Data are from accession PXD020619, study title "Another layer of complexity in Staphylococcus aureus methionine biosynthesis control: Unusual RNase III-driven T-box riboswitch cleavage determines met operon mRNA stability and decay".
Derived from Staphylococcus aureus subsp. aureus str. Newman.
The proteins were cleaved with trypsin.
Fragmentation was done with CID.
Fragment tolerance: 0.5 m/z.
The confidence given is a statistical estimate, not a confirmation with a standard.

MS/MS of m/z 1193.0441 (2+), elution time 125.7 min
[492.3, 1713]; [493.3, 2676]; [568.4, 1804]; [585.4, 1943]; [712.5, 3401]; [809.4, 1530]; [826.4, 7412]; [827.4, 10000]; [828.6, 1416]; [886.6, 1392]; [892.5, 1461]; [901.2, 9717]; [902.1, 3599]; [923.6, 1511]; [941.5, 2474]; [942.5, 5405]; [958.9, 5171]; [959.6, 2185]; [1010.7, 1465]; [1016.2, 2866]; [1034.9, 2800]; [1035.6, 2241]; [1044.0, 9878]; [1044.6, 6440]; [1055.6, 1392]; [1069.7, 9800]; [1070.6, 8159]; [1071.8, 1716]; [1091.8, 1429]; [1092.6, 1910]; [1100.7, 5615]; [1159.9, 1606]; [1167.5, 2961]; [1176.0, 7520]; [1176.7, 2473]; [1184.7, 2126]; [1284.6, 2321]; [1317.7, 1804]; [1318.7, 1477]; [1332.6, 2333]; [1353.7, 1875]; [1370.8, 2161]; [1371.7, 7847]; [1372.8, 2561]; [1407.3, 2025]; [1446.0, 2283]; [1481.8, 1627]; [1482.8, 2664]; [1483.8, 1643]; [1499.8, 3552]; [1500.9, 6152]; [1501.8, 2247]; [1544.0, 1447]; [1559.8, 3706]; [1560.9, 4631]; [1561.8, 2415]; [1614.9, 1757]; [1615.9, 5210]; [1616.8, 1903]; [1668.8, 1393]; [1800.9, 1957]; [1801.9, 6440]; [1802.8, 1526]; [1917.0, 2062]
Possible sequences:
1. WLGLDWDESVDKDNGYGPYR, 99%
Precursor error: +1.1 ppm; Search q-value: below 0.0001; Protein: Glutamate--tRNA ligase (gltX, A6QEI0); Location: 65-84; Species: Staphylococcus aureus; Measured neutral mass: 2384.074 Da; Order taken from the database: W1-L2, G3-L4, S9-D11, G15-Y16, G17-R20
Interpreted peaks: y18²⁺ at 1044.0 | y9 at 1069.7 | y15²⁺ at 901.2 | y9 M+1 at 1070.6 | y7 at 826.4 | y16²⁺ at 958.9 | b13 at 1559.8 | y13 at 1499.8 | y6 at 712.5 | y13-NH3 at 1482.8 | y8 at 941.5 | y12 at 1370.8 | y15 at 1800.9 | b5 at 585.4 | y12-NH3 at 1353.7 | y14 at 1614.9 | y4 at 492.3 | y13-NH3 M+1 at 1483.8 | y13-H2O at 1481.8 | y7-NH3 at 809.4 | y8-H2O at 923.6 | b7 at 886.6